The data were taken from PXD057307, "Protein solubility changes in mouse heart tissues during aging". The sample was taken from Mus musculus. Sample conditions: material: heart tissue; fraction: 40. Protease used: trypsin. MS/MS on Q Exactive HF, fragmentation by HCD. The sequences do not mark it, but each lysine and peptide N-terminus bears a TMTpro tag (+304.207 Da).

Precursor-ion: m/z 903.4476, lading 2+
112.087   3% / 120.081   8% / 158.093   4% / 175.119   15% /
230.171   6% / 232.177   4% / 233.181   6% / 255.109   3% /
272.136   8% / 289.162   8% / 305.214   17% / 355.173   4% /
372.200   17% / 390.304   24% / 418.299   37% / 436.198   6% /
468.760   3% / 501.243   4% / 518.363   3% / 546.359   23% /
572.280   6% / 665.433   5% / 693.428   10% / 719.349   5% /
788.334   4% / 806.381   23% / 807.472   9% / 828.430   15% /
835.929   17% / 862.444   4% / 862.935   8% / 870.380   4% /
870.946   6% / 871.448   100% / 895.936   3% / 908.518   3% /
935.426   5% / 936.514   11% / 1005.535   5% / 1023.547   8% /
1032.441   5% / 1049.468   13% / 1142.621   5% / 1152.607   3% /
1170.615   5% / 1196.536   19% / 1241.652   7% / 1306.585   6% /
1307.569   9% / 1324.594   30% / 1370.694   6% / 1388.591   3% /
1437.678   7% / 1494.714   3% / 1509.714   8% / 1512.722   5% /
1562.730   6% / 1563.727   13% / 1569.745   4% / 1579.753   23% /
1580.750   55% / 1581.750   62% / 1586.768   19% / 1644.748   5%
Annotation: y1 175.12 | y2 289.16 | y3 436.20 | y7 870.38 | y11 1388.59 | b1 418.30 | b2 546.36 | b3 693.43 | b4 807.47 | b5 936.51 | b6 1023.55 | b7 1170.62 | b8 1241.65 | b9 1370.69 | y1-NH3 158.09 | y2-NH3 272.14 | y3-CH4SO 372.20 | y4-CH4SO 501.24 | y5-CH4SO 572.28 | y6-CH4SO 719.35 | y7-CH4SO 806.38 | y8-CH4SO 935.43 | y9-CH4SO 1049.47 | y10-CH4SO 1196.54 | y11-CH4SO 1324.59 | b6-H2O 1005.54 | b7-H2O 1152.61 | a1 390.30 | a2 518.36 | a3 665.43 | a5 908.52 | a7 1142.62 | prec-CH4SO++ 871.45 | imm R-NH3 112.09 | imm F 120.08 | whole tag 305.21
Candidate sequences:
- IQFNESFAEM[+15.9949]NR (99%)
Theoretical neutral mass: 1804.8739 Da | Error: +3.7 ppm | Bond coverage: 11 of 11 | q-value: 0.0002 | Protein: Cytochrome c oxidase subunit 4 isoform 1, mitochondrial (Cox4i1, P19783) | Residues: 84-95 | Protein's organism: Mus musculus | Measured neutral mass: 1804.881 Da